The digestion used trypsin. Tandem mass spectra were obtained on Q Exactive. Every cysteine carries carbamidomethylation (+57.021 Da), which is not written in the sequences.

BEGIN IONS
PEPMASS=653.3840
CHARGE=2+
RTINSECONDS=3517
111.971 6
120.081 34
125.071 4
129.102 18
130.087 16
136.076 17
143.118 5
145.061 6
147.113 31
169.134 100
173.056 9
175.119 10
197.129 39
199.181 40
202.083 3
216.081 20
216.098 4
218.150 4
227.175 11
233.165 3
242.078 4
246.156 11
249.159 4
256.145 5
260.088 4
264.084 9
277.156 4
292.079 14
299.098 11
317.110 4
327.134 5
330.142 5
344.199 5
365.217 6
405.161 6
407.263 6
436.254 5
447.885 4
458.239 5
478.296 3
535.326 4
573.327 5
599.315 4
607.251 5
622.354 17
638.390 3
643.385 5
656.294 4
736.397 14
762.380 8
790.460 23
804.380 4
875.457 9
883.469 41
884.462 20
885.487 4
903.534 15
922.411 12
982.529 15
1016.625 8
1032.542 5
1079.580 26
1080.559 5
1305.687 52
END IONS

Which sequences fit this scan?
ILPVFNSGAFIK [very strong]

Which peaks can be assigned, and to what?
y1+ = 147.113, y3+ = 407.263, y4+ = 478.296, y5+ = 535.326, y6+ = 622.354, y7+ = 736.397, y8+ = 883.469, y9+ = 982.529, y10+ = 1079.580, b2+ = 227.175, y1-H2O+ = 129.102, y1-NH3+ = 130.087, a2+ = 199.181, int. SGA = 216.098, int. NSGA = 330.142, int. PVF = 344.199, int. PVFN = 458.239, imm. F = 120.081
Apparently also in the isolation window: DGSGIIYYAFAK [z=2] - b2+ = 173.056, y2+ = 218.150, b3+ = 260.088, b4+ = 317.110, y3+ = 365.217, y4+ = 436.254, y5+ = 599.315, y6+ = 762.380